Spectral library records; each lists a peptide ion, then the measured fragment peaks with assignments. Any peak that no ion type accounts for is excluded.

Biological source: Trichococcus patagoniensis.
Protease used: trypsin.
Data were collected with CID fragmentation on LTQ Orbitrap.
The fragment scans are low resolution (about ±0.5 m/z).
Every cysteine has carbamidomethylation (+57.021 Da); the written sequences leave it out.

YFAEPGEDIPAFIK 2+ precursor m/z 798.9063
283.0 (int. 6) = a(2)
310.8 (int. 9) = b(2)
381.9 (int. 8) = b(3)
382.9 (int. 2) = b(3) M+1
483.1 (int. 5) = a(4)
511.0 (int. 24) = b(4)
512.0 (int. 2) = b(4) M+1
543.7 (int. 9) = y(10)^2
575.2 (int. 14) = y(5)
576.3 (int. 2) = y(5) M+1
688.3 (int. 4) = y(6)
989.3 (int. 3) = y(9)
1022.0 (int. 11) = b(9)
1023.1 (int. 5) = b(9) M+1
1086.4 (int. 100) = y(10)
1087.5 (int. 39) = y(10) M+1
1215.3 (int. 5) = y(11)
1216.1 (int. 2) = y(11) M+1
Confidence in the match: 99%

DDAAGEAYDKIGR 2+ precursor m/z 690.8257
232.3 (int. 8) = y(2)
301.9 (int. 17) = b(3)
345.3 (int. 12) = y(3)
372.8 (int. 12) = b(4)
473.4 (int. 54) = y(4)
474.4 (int. 7) = y(4) M+1
504.8 (int. 37) = y(9)^2
540.2 (int. 46) = y(10)^2
559.0 (int. 6) = b(6)
575.8 (int. 100) = y(11)^2
588.4 (int. 17) = y(5)
630.1 (int. 26) = b(7)
633.3 (int. 77) = y(12)^2
681.6 (int. 85) = p-H2O^2
751.4 (int. 36) = y(6)
752.4 (int. 5) = y(6) M+1
793.2 (int. 8) = b(8)
1008.4 (int. 84) = y(9)
1079.5 (int. 18) = y(10)
1080.4 (int. 9) = y(10) M+1
1149.2 (int. 9) = b(11)
1206.5 (int. 7) = b(12)
Confidence in the match: 99%

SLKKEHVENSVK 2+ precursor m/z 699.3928
447.1 (int. 15) = y(4)
535.4 (int. 19) = y(9)^2
576.0 (int. 12) = y(5)
599.2 (int. 54) = y(10)^2
626.3 (int. 55) = b(11)^2
675.1 (int. 31) = y(6)
690.2 (int. 54) = p-H2O^2
691.1 (int. 64) = p-NH3^2
812.3 (int. 92) = y(7)
813.1 (int. 9) = y(7) M+1
941.4 (int. 69) = y(8)
942.3 (int. 36) = y(8) M+1
1069.4 (int. 100) = y(9)
1070.6 (int. 11) = y(9) M+1
1152.3 (int. 15) = b(10)
Confidence in the match: 99%